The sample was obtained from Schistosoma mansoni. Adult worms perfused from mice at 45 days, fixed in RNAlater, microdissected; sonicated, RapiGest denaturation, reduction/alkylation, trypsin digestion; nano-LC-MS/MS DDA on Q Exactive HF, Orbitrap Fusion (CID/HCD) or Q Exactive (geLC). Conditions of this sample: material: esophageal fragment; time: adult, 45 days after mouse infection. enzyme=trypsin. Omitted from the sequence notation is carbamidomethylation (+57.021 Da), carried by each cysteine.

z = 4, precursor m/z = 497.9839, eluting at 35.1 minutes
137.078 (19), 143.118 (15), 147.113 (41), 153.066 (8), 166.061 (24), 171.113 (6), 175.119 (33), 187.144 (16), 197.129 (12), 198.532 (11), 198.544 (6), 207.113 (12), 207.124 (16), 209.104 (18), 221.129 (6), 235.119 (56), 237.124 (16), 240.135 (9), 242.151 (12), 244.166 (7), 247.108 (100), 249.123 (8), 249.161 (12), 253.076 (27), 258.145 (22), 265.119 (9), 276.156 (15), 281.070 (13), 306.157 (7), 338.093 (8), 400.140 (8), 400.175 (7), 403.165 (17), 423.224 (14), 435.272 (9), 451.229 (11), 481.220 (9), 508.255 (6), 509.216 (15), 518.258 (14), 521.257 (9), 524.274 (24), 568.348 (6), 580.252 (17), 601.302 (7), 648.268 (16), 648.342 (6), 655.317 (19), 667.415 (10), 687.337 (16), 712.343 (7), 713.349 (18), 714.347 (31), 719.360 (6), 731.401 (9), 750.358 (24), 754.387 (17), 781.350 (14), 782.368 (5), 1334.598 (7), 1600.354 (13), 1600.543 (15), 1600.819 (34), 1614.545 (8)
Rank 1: [Gln->pyro-Glu]-QYPHAVDKENHYTFEK, probability 0.90
Modified residues: cyclisation to pyroglutamate on the N-terminus
Molecular formula: C91H125N23O28
Monoisotopic mass: 1987.9064 Da
Precursor error: +0.0 ppm
Matched intensity: 28%
Bond coverage: 7 of 15
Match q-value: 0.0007
Protein match: Putative nadh-ubiquinone oxidoreductase ashi subunit (A0A3Q0KEI5)
Position in protein: 137-152
Taxon: Schistosoma mansoni
Neutral mass: 1987.906 Da
Residues whose order the peaks leave open: Q1-H4, V6-H11
Fragment assignments:
- a2, 247.108
- y1, 147.113
- y4, 524.274
- y2-H2O, 258.145
- b5, 580.252
- y5, 687.337
- b4, 509.216
- y2, 276.156
- y3, 423.224
- a4, 481.220
- PHA internal, 306.157